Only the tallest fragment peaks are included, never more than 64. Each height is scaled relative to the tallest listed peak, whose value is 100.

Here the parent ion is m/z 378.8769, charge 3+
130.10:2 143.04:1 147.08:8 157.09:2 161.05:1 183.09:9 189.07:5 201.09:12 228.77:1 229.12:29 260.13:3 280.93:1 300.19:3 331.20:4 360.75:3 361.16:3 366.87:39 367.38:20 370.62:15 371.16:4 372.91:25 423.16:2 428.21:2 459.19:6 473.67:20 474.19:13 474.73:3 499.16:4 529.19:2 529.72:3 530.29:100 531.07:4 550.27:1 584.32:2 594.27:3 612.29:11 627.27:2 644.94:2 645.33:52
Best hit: EIVMTASAAIK isolated at M+1
Assignment confidence: 45%
Alternatives: EKPSSFQLAK (prob. 20%)
Different peptides fit this precursor.
Observed mass: 1133.609 Da (M+1 peak)
Fragment assignments under the best match: y1-NH3 at 130.10, y1 at 147.08, y2 at 260.13, b7++ at 366.87, prec-H2O+++ at 372.91, b6-H2O at 627.27, b6 at 645.33

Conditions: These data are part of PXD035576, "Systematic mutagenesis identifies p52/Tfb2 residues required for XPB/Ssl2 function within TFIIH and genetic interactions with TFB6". Derived from Saccharomyces cerevisiae. Sample details: material: Rad3-protein A immunoprecipitate (TFIIH) from whole-cell extract; medium: CSM minus leucine; extract: IgG pull-down, TEV elution, trypsin digest. The proteins had been digested by trypsin. Acquisition was done on Orbitrap Eclipse. Fragment tolerance: 0.5 m/z.